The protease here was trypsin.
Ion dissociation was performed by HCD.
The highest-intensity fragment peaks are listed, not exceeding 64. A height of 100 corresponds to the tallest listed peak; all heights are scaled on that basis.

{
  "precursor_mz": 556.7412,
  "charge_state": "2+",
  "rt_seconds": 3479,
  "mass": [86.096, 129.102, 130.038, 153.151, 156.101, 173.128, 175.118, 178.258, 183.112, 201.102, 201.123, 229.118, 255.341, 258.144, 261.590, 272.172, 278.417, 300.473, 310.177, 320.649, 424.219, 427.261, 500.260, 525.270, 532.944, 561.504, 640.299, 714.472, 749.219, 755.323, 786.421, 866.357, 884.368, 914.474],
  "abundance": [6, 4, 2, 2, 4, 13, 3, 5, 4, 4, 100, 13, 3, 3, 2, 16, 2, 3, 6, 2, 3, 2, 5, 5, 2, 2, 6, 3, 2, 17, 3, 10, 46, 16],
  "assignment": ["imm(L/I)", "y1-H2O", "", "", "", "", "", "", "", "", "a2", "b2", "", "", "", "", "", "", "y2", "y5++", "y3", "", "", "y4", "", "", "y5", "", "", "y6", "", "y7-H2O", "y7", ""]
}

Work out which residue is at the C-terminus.
Lysine (K)

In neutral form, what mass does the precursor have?
Computed: 1111.468 Da. Method: (m/z − 1.00728) × 2.

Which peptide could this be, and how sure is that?
DIEDDTNYK, probability 0.99

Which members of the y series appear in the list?
y2, y3, y4, y5, y6 and y7.